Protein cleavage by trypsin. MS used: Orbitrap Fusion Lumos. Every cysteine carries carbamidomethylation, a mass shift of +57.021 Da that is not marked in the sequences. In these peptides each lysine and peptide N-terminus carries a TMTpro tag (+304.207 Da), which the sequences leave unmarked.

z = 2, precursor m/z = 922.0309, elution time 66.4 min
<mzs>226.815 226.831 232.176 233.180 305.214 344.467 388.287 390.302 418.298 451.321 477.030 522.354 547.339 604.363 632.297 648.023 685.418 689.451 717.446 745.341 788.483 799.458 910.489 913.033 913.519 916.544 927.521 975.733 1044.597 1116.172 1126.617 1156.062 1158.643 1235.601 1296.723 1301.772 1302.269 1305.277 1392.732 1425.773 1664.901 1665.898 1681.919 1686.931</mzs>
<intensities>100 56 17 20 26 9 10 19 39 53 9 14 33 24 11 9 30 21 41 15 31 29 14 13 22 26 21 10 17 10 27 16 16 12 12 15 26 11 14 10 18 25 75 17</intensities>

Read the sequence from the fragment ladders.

Precursor (2+) at m/z 922.0309: neutral mass 1842.047 Da.

The y ladder begins at 19.018 (water plus a proton) and is read from the C-terminus:
y1 451.321: +432.303 = K(+304.21)
y3 685.418: +234.097 = a gap that fits A + Y, or F + S, or H + P (order open)
y4 799.458: +114.040 = N
y5 927.521: +128.063 = Q
y7 1126.617: +199.096 = a gap that fits A + Q (order open)
y9 1296.723: +170.106 = a gap that fits A + V, or G + L/I (order open)
y10 1425.773: +129.050 = a mass that would fit E
From the final y ion to the full peptide (MH+): 417.28 = L/I with the terminal +304.21

The b series goes from the N-terminus, and its starting value is a proton (1.007):
b1 418.298: +417.291 = L/I with the terminal +304.21
b2 547.339: +129.041 = a mass that would fit E
b3 604.363: +57.024 = G
b4 717.446: +113.083 = L/I
b5 788.483: +71.037 = A
b6 916.544: +128.061 = Q
b7 1044.597: +128.053 = Q
b8 1158.643: +114.046 = N
b10 1392.732: +234.089 = a gap that fits A + Y, or F + S (order open)
Gap between the last b ion and the whole peptide (MH+, less water): 432.31 = K(+304.21)

These singly charged ions give only part of the sequence: L(129.041 Da)GLAQQN(234.089 Da)K. Leu and Ile weigh the same, so both are written L.

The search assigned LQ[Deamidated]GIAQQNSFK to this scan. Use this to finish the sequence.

129.041 = Q[Deamidated] (calculated 129.043)
234.089 = SF (calculated 234.100)
Total: 1842.050 Da calculated, 1842.047 Da from the precursor.

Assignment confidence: 99%
Fragment matches: 451.32 -> y1, 685.42 -> y3, 799.46 -> y4, 927.52 -> y5, 1126.62 -> y7, 1296.72 -> y9, 1425.77 -> y10, 418.30 -> b1, 547.34 -> b2, 604.36 -> b3, 717.45 -> b4, 788.48 -> b5, 916.54 -> b6, 1044.60 -> b7, 1158.64 -> b8, 1392.73 -> b10, 910.49 -> y5-NH3, 390.30 -> a1, 689.45 -> a4, 913.03 -> precursor-H2O 2+, 913.52 -> precursor-NH3 2+, 305.21 -> cleaved tag